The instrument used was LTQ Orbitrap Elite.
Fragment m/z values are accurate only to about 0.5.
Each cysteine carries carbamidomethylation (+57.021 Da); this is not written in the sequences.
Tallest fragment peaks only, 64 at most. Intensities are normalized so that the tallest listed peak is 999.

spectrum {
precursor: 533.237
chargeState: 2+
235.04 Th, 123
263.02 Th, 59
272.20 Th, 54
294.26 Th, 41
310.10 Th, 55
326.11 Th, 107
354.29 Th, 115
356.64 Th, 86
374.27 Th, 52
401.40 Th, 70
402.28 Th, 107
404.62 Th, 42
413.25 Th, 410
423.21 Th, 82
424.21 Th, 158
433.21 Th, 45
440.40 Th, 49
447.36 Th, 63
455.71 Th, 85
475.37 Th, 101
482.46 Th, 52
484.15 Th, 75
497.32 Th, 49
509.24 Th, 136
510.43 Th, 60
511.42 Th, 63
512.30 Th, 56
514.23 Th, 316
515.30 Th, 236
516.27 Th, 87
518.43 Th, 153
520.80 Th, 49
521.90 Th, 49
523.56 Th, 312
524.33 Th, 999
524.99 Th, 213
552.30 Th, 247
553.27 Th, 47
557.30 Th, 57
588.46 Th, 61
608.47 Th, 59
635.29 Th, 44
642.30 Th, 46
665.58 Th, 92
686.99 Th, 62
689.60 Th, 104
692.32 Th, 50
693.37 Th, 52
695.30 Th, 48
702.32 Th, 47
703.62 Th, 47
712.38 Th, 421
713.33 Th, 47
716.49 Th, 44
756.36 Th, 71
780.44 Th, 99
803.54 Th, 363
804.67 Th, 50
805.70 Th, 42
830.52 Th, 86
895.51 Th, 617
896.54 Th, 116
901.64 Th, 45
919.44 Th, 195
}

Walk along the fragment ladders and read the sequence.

The precursor, m/z 533.237 with charge state 2+, has neutral mass 1064.459 Da.

y series (read from the C-terminus; start 19.018, water plus a proton):
y2 310.10: +291.08 = a mass that would fit C(+57.02) + M, or K/Q + Y
y3 424.21: +114.11 = N
y4 552.30: +128.09 = K/Q
y5 712.38: +160.08 = C(+57.02)
MH+ exceeds the last y ion by 353.09, corresponding to a stretch of undetermined residues

b series from the N-terminal end, starting value H+ (1.007):
b(n) 354.29: +353.28 = a stretch of undetermined residues
b(n) 514.23: +159.94 = C(+57.02)
b(n) 642.30: +128.07 = K/Q
b(n) 756.36: +114.06 = N
b(n) 919.44: +163.08 = Y
Delta mass, final b ion to full peptide (MH+ minus water): 128.02 = K/Q

That gives <gap 353.28>C(K/Q)NY(K/Q); these steps do not settle the rest.

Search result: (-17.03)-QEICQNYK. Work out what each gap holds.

(-17.03)-QEI weighs 353.159, for the gap of 353.28.
Its calculated mass is 1064.460 Da, and the precursor gives 1064.459.

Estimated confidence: very high
Matched peaks: y2+ 310.10; a3+ 326.11; b3+ 354.29; y5++ 356.64; y6++ 413.25; y3+ 424.21; b4+ 514.23; precursor-H2O++ 524.33; y4+ 552.30; y4+ 13C 553.27; b5+ 642.30; y5-NH3+ 695.30; y5+ 712.38; y5+ 13C 713.33; b6+ 756.36; b7+ 919.44